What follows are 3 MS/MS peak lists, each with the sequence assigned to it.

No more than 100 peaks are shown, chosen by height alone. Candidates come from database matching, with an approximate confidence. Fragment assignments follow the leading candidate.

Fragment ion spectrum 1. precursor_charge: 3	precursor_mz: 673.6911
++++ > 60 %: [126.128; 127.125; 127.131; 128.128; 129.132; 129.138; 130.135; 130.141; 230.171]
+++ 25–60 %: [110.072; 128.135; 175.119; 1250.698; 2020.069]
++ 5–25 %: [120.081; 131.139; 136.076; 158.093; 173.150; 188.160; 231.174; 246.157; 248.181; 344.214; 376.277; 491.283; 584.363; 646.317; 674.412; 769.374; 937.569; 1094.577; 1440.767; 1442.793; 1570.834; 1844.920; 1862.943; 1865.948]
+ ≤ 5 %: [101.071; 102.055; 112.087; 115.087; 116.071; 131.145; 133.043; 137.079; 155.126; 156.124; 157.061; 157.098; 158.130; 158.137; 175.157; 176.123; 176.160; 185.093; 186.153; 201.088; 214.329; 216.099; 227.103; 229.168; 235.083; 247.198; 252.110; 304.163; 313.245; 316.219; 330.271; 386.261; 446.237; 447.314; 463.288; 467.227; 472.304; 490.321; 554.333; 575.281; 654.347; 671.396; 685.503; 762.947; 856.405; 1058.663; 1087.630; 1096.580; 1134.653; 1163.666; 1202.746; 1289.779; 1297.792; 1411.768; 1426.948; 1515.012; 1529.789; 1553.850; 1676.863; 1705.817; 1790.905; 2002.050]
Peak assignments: 175.119: y1 +R | 304.163: y2 +E | 467.227: y3 +Y | 937.569: y5 +K(tmt)I | 1163.666: y7 +PE | 1250.698: y8 +S | 344.214: b1 +(tmt)-N | 491.283: b2 +F | 654.347: b3 +Y | 769.374: b4 +D | 856.405: b5 +S | 158.093: y1-NH3 | 316.219: a1 | 463.288: a2 | 584.363: PEK(tmt) internal | 671.396: SPEK(tmt) internal | 102.055: immonium E | 112.087: immonium R-NH3 | 120.081: immonium F | 136.076: immonium Y | 230.171: intact tag | 126.128: tag reporter | 127.125: tag reporter | 127.131: tag reporter | 128.128: tag reporter | 128.135: tag reporter | 129.132: tag reporter | 129.138: tag reporter | 130.135: tag reporter | 130.141: tag reporter | 131.139: tag reporter | 131.145: tag reporter | 137.079: immonium Y iso1 | 176.123: y1 iso1 | 231.174: intact tag iso1
Proposed peptide: (tmt)-NFYDSPEK(tmt)IYER, 99%
PTMs: a TMT 6/10/11-plex tag on the N-terminus and a TMT 6/10/11-plex tag on K8; Elemental formula: C87[13C]8H141N19[15N]2O27; Explained intensity: 75%; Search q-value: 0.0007; Protein's organism: Homo sapiens

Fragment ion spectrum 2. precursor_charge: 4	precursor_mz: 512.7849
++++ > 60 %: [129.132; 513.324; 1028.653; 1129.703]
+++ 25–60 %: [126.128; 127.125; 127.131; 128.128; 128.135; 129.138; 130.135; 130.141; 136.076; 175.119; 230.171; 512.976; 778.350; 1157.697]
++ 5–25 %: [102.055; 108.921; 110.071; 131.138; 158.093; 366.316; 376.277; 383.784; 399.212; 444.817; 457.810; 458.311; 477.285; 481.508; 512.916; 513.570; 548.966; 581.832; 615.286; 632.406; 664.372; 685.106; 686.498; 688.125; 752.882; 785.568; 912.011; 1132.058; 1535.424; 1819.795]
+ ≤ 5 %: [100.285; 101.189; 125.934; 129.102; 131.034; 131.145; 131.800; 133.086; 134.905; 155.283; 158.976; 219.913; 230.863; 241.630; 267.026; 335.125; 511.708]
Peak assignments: 175.119: y1 +R | 399.212: y3 +SH | 615.286: y5 +SE | 778.350: y6 +Y | 686.498: b2 +(tmt)-K(tmt)V | 785.568: b3 +V | 457.810: b4²⁺ +E | 1028.653: b5 +N | 1157.697: b6 +E | 158.093: y1-NH3 | 1129.703: a6 | 102.055: immonium E | 110.071: immonium H | 136.076: immonium Y | 230.171: intact tag | 126.128: tag reporter | 127.125: tag reporter | 127.131: tag reporter | 128.128: tag reporter | 128.135: tag reporter | 129.132: tag reporter | 129.138: tag reporter | 130.135: tag reporter | 130.141: tag reporter | 131.138: tag reporter | 131.145: tag reporter
Proposed peptide: (tmt)-K(tmt)VVENEIYSESHR, 99%
PTMs: a TMT 6/10/11-plex tag on the N-terminus and a TMT 6/10/11-plex tag on K1; Elemental formula: C84[13C]8H148N22[15N]2O28; Explained intensity: 71%; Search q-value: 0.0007; Protein's organism: Homo sapiens

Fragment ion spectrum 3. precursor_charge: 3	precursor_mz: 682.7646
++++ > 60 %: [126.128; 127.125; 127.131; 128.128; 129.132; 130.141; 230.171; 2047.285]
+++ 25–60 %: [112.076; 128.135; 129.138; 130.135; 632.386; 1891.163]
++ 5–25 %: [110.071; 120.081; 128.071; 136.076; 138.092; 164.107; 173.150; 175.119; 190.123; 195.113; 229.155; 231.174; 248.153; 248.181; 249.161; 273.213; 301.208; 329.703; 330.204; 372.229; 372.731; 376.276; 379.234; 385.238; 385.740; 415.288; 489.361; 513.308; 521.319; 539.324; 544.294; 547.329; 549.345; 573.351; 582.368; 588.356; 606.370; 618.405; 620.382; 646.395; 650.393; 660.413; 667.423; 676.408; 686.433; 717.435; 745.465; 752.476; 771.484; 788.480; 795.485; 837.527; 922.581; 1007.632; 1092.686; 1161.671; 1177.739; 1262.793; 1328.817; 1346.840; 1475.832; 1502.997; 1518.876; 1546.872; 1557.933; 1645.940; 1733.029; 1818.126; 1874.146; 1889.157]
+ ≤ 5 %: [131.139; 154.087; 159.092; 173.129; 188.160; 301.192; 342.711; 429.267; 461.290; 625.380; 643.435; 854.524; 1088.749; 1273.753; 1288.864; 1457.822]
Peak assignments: 376.276: y1 +K(tmt) | 489.361: y2 +L | 618.405: y3 +E | 1088.749: y5 +LK(tmt) | 1288.864: y7 +SL | 1502.997: y9 +LT | 301.208: b1 +(tmt)-A | 429.267: b2 +Q | 544.294: b3 +D | 1557.933: b10 | 301.192: y3-NH3²⁺ | 273.213: a1 | 230.171: intact tag | 126.128: tag reporter | 127.125: tag reporter | 127.131: tag reporter | 128.128: tag reporter | 128.135: tag reporter | 129.132: tag reporter | 129.138: tag reporter | 130.135: tag reporter | 130.141: tag reporter | 131.139: tag reporter | 231.174: intact tag iso1
Proposed peptide: (tmt)-AQDLTSLLK(tmt)ELK(tmt), 90%
PTMs: a TMT 6/10/11-plex tag on the N-terminus, a TMT 6/10/11-plex tag on K9 and a TMT 6/10/11-plex tag on K12; Elemental formula: C84[13C]12H167N18[15N]3O26; Explained intensity: 48%; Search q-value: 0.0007; Protein's organism: Homo sapiens

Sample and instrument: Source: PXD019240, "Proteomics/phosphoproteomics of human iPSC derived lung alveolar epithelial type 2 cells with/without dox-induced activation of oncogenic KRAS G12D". Sample source (organism): Homo sapiens. Proteins were proteolysed with trypsin. Spectra from Q Exactive HF-X. Charge deconvolution was applied to those fragments whose charge was readable.